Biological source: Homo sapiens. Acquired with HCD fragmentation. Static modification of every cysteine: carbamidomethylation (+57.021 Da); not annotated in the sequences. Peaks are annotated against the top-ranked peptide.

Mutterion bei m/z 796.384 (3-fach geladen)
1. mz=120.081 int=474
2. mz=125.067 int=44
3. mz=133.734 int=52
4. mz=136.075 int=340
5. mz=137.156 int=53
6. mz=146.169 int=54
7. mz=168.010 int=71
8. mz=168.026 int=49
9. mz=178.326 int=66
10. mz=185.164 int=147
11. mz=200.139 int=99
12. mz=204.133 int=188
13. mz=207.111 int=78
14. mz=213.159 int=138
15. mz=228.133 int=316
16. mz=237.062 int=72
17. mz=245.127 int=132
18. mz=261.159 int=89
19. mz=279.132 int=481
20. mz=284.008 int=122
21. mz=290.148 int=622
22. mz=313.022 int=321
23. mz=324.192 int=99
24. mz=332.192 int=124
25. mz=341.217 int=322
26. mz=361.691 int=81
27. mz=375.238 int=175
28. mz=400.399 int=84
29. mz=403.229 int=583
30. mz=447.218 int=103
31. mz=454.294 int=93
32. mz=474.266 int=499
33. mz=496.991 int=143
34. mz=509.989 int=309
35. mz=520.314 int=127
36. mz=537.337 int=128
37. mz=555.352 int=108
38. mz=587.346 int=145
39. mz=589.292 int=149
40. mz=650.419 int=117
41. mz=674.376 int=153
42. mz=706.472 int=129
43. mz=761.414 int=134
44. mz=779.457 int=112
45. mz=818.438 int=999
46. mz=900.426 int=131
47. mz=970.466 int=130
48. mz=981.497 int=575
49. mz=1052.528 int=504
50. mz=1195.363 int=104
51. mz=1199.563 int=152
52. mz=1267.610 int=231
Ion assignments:
120.081 → imm(F)
136.075 → imm(Y)
204.133 → y2
261.159 → int(FL)
290.148 → b3
332.192 → y3
375.238 → a4
403.229 → b4
447.218 → int(FLAD)
474.266 → b5
587.346 → y6
589.292 → b6
674.376 → y7
761.414 → y8
818.438 → y9
981.497 → y10
1052.528 → y11
1199.563 → y12
Call: AAFLADPVSNMAM[Oxidation]AYGSSLAAQGK
ID confidence: 90%
Also possible: AAFLADPVSNM[Oxidation]AMAYGSSLAAQGK (prob. 10%)
PTMs: oxidation on M13; Molecular formula: C103H163N27O34S2; Theoretical neutral mass: 2386.1297 Da; From protein: Protein YIF1B (YIF1B, Q5BJH7); Position in protein: 70-93; Species: Homo sapiens